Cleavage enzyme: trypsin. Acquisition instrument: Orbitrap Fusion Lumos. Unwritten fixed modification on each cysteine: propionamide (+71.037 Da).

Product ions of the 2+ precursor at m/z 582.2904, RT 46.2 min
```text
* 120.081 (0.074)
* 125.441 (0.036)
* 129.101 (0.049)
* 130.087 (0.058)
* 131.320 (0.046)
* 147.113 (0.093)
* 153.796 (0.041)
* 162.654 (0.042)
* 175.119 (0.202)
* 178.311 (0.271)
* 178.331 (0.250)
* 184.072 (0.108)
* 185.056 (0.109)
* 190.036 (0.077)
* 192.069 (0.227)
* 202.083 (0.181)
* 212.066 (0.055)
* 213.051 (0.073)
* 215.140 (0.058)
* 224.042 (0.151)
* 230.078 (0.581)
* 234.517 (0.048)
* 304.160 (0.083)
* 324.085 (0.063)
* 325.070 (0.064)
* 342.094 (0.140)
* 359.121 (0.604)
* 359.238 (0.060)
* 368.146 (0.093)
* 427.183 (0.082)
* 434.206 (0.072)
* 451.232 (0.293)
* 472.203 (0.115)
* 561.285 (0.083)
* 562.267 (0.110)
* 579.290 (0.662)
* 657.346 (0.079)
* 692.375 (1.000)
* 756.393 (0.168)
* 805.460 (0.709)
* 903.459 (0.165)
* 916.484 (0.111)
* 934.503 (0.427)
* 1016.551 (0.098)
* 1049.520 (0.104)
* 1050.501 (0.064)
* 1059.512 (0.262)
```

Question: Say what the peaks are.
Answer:
* 175.12 = y1+ +R
* 304.16 = y2+ +E
* 451.23 = y3+ +F
* 579.29 = y4+ +Q
* 692.38 = y5+ +L
* 805.46 = y6+ +L
* 934.50 = y7+ +E
* 1049.52 = y8+ +D
* 230.08 = b2+ +ND
* 359.12 = b3+ +E
* 472.20 = b4+ +L
* 434.21 = y3-NH3+
* 561.29 = y4-H2O+
* 562.27 = y4-NH3+
* 916.48 = y7-H2O+
* 212.07 = b2-H2O+
* 213.05 = b2-NH3+
* 342.09 = b3-NH3+
* 202.08 = a2+
* 120.08 = immonium F

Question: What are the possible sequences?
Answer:
  NDELLQFER | 99%

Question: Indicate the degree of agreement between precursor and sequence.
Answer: The deviation from the calculated m/z of 582.2882 is +3.8 ppm.